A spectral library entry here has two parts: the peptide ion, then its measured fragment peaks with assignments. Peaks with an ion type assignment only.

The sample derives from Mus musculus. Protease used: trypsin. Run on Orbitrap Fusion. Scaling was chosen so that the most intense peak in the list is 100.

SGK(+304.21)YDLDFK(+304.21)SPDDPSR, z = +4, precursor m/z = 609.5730
(117.066, 7) (a2)
(120.081, 4) (immonium F)
(136.076, 55) (immonium Y)
(145.061, 10) (b2)
(175.119, 13) (y1)
(185.093, 2) (int. SP)
(201.124, 5) (int. DL-28)
(213.088, 2) (int. PD)
(229.119, 3) (int. DL)
(245.125, 4) (y2-17)
(251.103, 3) (int. YD-28)
(279.098, 9) (int. YD)
(305.215, 35) (whole tag)
(341.194, 6) (y3-18)
(342.178, 6) (y3-17)
(343.660, 3) (y6(2+))
(344.146, 2) (int. DLD)
(359.205, 100) (y3)
(474.232, 11) (y4)
(490.332, 7) (int. GK(+304.21))
(549.370, 6) (a3)
(559.354, 2) (b3-18)
(577.364, 39) (b3)
(580.379, 3) (int. FK(+304.21))
(589.259, 3) (y5)
(603.328, 3) (y8(2+))
(676.861, 5) (y9(2+))
(686.312, 11) (y6)
(695.407, 4) (int. DFK(+304.21))
(711.400, 6) (int. K(+304.21)YD)
(734.375, 4) (y10(2+))
(740.427, 4) (b4)
(768.420, 2) (int. GK(+304.21)YD)
(773.344, 9) (y7)
(790.916, 3) (y11(2+))
(791.418, 5) (y11(2+) M+1)
(837.445, 3) (b5-18)
(855.454, 8) (b5)
Estimated probability: 99%